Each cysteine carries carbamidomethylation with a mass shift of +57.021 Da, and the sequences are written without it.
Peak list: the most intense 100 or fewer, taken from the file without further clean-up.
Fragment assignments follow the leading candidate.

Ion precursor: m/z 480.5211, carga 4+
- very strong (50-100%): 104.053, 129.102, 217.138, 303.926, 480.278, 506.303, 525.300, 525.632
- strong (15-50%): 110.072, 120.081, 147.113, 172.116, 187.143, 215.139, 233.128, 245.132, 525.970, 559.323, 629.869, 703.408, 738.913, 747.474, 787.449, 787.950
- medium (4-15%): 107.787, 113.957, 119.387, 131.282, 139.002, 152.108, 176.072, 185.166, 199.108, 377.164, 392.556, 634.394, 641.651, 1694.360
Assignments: 104.053 is imm M, 110.072 is imm H, 120.081 is imm F, 129.102 is y1-H2O, 147.113 is y1, 187.143 is int. LT-CO, 199.108 is int. TP, 215.139 is int. LT, 217.138 is a2, 245.132 is b2, 506.303 is y4, 525.300 is y13^3+, 525.632 is y13^3+ M+1, 525.970 is y13^3+ M+2, 629.869 is y10^2+, 634.394 is y5, 703.408 is y11^2+, 738.913 is y12^2+, 747.474 is y6, 787.449 is y13^2+, 787.950 is y13^2+ M+1
Candidate: MLTPAFHFNILKPYVK
Est. probability: 0.99
Mods: none
Calculated monoisotopic mass: 1918.0539 Da
Bonds covered: 9 of 15
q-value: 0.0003

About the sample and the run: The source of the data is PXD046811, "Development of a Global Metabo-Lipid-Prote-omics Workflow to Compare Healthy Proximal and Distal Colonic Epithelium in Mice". The sample originates from Mus musculus. Sample details: genotype: wild type; health: healthy. The peptides come from proteins digested with trypsin. The peptide ions were fragmented by HCD; the mass spectrometer was Q Exactive HF-X.